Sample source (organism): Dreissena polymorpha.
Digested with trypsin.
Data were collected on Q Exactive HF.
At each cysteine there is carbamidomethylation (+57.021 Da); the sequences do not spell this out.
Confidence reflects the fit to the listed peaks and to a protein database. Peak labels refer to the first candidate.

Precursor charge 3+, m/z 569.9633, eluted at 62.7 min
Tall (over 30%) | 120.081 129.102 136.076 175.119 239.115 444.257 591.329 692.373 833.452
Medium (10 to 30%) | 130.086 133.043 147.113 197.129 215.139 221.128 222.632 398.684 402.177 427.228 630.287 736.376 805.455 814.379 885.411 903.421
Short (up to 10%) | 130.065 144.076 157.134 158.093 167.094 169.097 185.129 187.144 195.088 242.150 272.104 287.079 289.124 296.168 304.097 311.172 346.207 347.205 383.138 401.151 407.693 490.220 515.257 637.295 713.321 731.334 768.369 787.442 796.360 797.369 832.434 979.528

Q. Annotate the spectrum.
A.
120.081 imm(F)
136.076 imm(Y)
157.134 int AL-CO
158.093 y1-NH3
169.097 int PA
175.119 y1
185.129 int AL
187.144 int LT-CO
197.129 int LT-H2O
215.139 int LT
222.632 y4^2+
239.115 b2
296.168 y5^2+
347.205 y3
402.177 b3
407.693 b7-H2O^2+
427.228 y4-NH3
444.257 y4
515.257 b4
591.329 y5
630.287 b5
692.373 y6
713.321 b6-H2O
731.334 b6
787.442 y7-H2O
805.455 y7
814.379 b7-H2O
885.411 b8-H2O
903.421 b8

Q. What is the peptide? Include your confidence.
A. THYLDTTALTFPATR
How sure: very strong, 99%

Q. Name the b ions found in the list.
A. b2, b3, b4, b5, b6 and b8.

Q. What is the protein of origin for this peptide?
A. Adapter molecule Crk (DPMN_008509, A0A9D4MV96), residues 92 to 106.